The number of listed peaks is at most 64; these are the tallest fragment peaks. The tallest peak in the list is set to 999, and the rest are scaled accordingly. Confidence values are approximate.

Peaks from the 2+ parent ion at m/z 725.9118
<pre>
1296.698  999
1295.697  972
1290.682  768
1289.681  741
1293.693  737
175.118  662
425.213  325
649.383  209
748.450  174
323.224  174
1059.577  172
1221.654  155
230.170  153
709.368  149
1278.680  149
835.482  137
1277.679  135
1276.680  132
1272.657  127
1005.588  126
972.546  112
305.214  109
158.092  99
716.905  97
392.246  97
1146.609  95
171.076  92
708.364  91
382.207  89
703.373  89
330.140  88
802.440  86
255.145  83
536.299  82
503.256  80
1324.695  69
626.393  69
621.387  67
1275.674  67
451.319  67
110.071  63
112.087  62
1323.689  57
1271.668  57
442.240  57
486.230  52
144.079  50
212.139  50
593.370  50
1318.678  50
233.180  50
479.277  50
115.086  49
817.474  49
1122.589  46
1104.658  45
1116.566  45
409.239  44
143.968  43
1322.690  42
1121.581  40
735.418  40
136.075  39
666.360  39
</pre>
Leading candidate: [TMTpro]-SSGIVSLGVGDR
P(correct): 99%
Modified residues: a TMTpro tag on the N-terminus
Molecular formula: C55[13C]7H108N16[15N]2O21
Theoretical neutral mass: 1449.8112 Da
Error: -1.5 ppm
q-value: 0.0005
Taxon: Homo sapiens
Measured neutral mass: 1449.809 Da
Stretches of unproven order: G10-D11
Fragment annotation:
175.118 y1
503.256 y5
703.373 y7
802.440 y8
972.546 y10
1059.577 y11
392.246 b1
479.277 b2
536.299 b3
649.383 b4
748.450 b5
835.482 b6
1005.588 b8
1104.658 b9
158.092 y1-NH3
330.140 y3-NH3
486.230 y5-NH3
817.474 b6-H2O
621.387 a4
716.905 parent-H2O^2
112.087 R-NH3 immonium
305.214 tag ion

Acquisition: Organism: Homo sapiens. The sample was digested using trypsin. MS2 spectra: HCD, acquired on Orbitrap Exploris 480.